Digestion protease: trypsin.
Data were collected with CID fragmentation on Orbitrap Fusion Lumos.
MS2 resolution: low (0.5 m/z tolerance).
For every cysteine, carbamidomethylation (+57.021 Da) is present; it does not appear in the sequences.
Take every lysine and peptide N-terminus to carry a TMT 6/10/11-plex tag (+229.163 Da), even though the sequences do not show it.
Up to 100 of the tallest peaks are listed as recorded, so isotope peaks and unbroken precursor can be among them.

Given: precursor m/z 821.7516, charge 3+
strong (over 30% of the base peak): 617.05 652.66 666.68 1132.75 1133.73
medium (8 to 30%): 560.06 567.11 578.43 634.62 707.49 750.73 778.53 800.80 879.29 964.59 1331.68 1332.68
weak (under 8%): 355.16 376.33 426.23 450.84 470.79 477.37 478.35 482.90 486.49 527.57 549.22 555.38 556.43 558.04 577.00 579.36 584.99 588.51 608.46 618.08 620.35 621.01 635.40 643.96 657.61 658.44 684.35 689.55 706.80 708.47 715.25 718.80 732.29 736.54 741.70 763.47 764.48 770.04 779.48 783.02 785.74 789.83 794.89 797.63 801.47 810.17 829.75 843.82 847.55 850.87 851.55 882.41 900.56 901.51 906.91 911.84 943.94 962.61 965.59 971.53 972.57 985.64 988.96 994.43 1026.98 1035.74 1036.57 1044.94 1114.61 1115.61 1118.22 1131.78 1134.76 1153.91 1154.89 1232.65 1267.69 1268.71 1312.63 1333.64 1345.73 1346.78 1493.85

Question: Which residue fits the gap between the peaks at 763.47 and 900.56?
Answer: Observed difference: 137.09. Matching residue: histidine (H). Residue mass: 137.06.

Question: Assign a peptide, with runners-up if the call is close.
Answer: EEFQHAM[Oxidation]GGVPAWAETTK - 99%

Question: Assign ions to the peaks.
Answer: 376.33 y1, 477.37 y2, 578.43 y3, 707.49 y4, 778.53 y5, 964.59 y6, 1132.75 y8, 567.11 y8(2+), 1345.73 y11, 763.47 b4, 900.56 b5, 450.84 b5(2+), 971.53 b6, 486.49 b6(2+), 560.06 b7(2+), 588.51 b8(2+), 617.05 b9(2+), 1331.68 b10, 666.68 b10(2+), 750.73 b12(2+), 879.29 b14(2+), 478.35 y2 M+1, 579.36 y3 M+1, 708.47 y4 M+1, 764.48 b4 M+1, 779.48 y5 M+1, 901.51 b5 M+1, 965.59 y6 M+1, 972.57 b6 M+1, 1346.78 y11 M+1